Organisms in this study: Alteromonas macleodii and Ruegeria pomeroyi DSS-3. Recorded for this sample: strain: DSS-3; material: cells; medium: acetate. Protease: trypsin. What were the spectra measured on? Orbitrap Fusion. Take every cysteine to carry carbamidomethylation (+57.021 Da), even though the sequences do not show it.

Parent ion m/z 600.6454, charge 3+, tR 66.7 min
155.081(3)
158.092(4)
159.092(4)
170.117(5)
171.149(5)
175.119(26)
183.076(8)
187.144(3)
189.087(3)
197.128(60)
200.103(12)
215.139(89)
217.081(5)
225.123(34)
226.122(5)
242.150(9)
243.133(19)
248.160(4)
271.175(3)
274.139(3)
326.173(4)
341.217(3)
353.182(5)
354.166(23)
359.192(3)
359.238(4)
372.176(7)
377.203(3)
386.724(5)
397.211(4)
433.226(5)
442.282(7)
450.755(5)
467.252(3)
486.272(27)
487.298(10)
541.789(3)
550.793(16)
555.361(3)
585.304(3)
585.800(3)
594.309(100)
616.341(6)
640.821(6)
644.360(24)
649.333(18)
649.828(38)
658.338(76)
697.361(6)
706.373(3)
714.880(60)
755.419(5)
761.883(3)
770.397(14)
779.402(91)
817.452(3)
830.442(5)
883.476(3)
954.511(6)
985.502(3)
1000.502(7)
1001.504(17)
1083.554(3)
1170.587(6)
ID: EIELQSEAQREQALR
Match probability: 99%
Monoisotopic mass: 1798.9173 Da
Intensity explained: 76%
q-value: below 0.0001
Source protein: Sugar ABC transporter, periplasmic sugar-binding protein (SPO0379, Q5LXG2)
Position in protein: 60-74
Species: Ruegeria pomeroyi
Measured neutral mass: 1798.914 Da
Stretches of unproven order: E1-I2, A13-L14
Fragment matches: 175.119 (y1), 359.238 (y3), 487.298 (y4), 616.341 (y5), 386.724 (y6^2), 450.755 (y7^2), 486.272 (y8^2), 550.793 (y9^2), 594.309 (y10^2), 658.338 (y11^2), 714.880 (y12^2), 779.402 (y13^2), 243.133 (b2), 372.176 (b3), 158.092 (y1-NH3), 271.175 (y2-NH3), 755.419 (y6-NH3), 883.476 (y7-NH3), 954.511 (y8-NH3), 1083.554 (y9-NH3), 541.789 (y9-H2O^2), 1170.587 (y10-NH3), 585.304 (y10-H2O^2), 585.800 (y10-NH3^2), 649.333 (y11-H2O^2), 649.828 (y11-NH3^2), 706.373 (y12-NH3^2), 770.397 (y13-H2O^2), 225.123 (b2-H2O), 354.166 (b3-H2O), 467.252 (b4-H2O), 215.139 (a2), 189.087 (internal-SE-CO), 217.081 (internal-SE), 242.150 (internal-LQ)
Probable co-eluting peptide: AQGNWPGIETK, 2+, precursor 600.80. Ions: 200.103 (b2), 248.160 (y2), 377.203 (y3), 644.360 (y6), 830.442 (y7), 1001.504 (y9)